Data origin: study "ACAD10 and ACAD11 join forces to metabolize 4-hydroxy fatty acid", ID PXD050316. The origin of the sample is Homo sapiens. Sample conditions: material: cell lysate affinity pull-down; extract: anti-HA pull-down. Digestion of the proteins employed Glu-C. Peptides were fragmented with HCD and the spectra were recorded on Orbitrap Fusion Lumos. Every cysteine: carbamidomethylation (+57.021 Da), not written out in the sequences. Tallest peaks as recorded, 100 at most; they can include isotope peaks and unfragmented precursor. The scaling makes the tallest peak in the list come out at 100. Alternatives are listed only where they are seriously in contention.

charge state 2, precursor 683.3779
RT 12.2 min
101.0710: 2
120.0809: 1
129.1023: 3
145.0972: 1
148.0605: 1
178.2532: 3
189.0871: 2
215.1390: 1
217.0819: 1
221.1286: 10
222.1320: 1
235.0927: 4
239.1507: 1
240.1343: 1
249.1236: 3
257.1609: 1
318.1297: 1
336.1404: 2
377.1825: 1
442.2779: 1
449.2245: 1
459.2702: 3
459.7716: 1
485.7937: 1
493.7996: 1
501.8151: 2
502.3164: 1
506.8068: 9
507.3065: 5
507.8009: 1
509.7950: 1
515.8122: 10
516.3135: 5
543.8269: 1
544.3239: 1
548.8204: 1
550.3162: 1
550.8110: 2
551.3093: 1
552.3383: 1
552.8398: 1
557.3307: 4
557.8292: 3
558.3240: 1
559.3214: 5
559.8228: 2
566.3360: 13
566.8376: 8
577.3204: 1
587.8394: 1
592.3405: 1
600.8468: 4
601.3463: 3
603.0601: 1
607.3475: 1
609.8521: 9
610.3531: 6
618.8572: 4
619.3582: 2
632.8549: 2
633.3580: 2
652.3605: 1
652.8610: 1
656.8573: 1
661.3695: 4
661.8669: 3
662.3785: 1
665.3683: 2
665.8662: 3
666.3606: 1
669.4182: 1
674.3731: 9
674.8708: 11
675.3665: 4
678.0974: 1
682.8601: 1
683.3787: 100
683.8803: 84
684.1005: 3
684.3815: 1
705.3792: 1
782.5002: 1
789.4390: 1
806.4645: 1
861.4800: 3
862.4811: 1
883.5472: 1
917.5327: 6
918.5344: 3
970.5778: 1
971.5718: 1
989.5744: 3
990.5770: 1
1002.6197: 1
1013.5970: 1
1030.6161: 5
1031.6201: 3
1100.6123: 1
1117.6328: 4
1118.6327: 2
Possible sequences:
#1 TFQKRQKLTSE (near certain, 99%)
Chemical formula: C59H100N18O19 | Calculated mass: 1364.7412 Da | Share of listed intensity explained: 87% | Bonds covered: 10 of 10 | From protein: Centromere protein V (CENPV, Q7Z7K6)
Peak assignments:
mz,ion
101.0710,immonium Q
120.0809,immonium F
148.0605,y1
189.0871,internal TS
215.1390,internal LT
217.0819,y2-H2O
221.1286,a2
222.1320,a2 M+1
235.0927,y2
249.1236,b2
257.1609,internal QK
318.1297,y3-H2O
336.1404,y3
377.1825,b3
449.2245,y4
459.2702,b7^2+
459.7716,b7^2+ M+1
506.8068,b8-H2O^2+
507.3065,b8-H2O^2+ M+1
515.8122,b8^2+
516.3135,b8^2+ M+1
550.3162,y9-H2O^2+
550.8110,y9-NH3^2+
551.3093,y9-NH3^2+ M+1
557.3307,b9-H2O^2+
557.8292,b9-H2O^2+ M+1
559.3214,y9^2+
559.8228,y9^2+ M+1
566.3360,b9^2+
566.8376,b9^2+ M+1
577.3204,y5
600.8468,b10-H2O^2+
601.3463,b10-H2O^2+ M+1
609.8521,b10^2+
610.3531,b10^2+ M+1
632.8549,y10^2+
633.3580,y10^2+ M+1
674.3731,parent-H2O^2+
674.8708,parent-NH3^2+
675.3665,parent-NH3^2+ M+1
683.3787,parent^2+
683.8803,parent^2+ M+1
684.3815,parent^2+ M+2
705.3792,y6
789.4390,b6
861.4800,y7
862.4811,y7 M+1
917.5327,b7
918.5344,b7 M+1
971.5718,y8-H2O
989.5744,y8
990.5770,y8 M+1
1002.6197,a8
1013.5970,b8-NH3
1030.6161,b8
1031.6201,b8 M+1
1100.6123,y9-NH3
1117.6328,y9
1118.6327,y9 M+1